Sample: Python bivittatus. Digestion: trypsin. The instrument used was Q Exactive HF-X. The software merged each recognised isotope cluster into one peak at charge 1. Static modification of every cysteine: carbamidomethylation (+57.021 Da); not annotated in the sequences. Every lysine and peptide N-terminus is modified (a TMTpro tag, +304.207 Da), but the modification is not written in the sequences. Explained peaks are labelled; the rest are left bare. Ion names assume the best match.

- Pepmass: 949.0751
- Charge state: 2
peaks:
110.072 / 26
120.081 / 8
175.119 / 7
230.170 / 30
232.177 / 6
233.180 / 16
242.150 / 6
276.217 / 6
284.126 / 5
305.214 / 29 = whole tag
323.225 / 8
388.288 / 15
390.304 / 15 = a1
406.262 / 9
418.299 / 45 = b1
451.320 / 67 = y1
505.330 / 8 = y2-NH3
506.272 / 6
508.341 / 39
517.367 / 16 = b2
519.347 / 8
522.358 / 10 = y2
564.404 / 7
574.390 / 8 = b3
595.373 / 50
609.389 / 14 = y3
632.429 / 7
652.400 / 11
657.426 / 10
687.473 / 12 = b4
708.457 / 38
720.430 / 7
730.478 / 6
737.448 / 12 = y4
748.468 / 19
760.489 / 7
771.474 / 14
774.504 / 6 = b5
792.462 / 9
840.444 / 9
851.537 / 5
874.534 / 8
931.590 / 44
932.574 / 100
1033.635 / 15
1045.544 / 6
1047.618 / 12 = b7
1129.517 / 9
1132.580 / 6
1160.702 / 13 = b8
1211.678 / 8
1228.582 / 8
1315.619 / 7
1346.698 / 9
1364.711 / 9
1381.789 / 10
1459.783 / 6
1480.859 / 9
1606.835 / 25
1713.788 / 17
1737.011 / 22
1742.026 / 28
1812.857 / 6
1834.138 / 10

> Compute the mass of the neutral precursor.
1896.136 Da, calculated as (m/z − 1.00728) × 2.

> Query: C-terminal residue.
Lysine (K)

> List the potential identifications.
IVGLSCLIQSAK (confidence 0.99)

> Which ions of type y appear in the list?
y1, y2, y3 and y4.